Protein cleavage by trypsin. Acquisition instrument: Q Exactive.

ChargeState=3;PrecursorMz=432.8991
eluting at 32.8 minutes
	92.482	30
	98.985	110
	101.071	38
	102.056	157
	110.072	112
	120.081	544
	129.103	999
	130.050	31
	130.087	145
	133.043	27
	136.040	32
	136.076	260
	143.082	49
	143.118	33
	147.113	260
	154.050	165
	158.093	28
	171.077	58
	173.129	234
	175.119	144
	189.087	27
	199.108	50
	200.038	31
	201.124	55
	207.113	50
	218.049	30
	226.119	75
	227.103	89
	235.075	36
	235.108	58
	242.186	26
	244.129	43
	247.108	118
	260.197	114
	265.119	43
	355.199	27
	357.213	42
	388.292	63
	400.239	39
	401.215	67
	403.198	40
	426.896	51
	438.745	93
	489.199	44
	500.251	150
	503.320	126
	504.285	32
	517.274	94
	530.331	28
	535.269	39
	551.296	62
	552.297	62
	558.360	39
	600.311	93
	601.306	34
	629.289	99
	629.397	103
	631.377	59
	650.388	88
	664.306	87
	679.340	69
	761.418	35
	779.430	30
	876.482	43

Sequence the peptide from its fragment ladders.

For precursor m/z 432.8991 and charge 3+: neutral mass 1295.675 Da.

The y series goes from the C-terminus, and its starting value is water plus a proton (19.018):
y1 147.113: +128.095 = K
y2 260.197: +113.084 = L/I
y3 388.292: +128.095 = K
y4 503.320: +115.028 = D
y5 650.388: +147.068 = F
y6 779.430: +129.042 = E
y7 876.482: +97.052 = P
Step from the last y ion to MH+: 420.20 = residues left unassigned

Result: <gap 420.20>PEFDKLK, incomplete where a mass is shown. Leu and Ile weigh the same, so both are written L.

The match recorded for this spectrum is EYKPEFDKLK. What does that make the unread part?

EYK accounts for the 420.20 gap (calc. 420.201).
Calculated mass 1295.676 Da; observed 1295.675 Da.

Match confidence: 0.99
Fragment annotation:
a1	102.056
immonium F	120.081
y1-H2O	129.103
y1-NH3	130.087
immonium Y	136.076
y1	147.113
y2-H2O	242.186
y2	260.197
a2	265.119
internal-KPE	355.199
internal-DKL	357.213
y3	388.292
b3-H2O	403.198
precursor-H2O+++	426.896
y7++	438.745
internal-PEFD	489.199
b4-H2O	500.251
y4	503.320
internal-FDKL	504.285
b5-H2O	629.289
y5	650.388
y6-H2O	761.418
y6	779.430
y7	876.482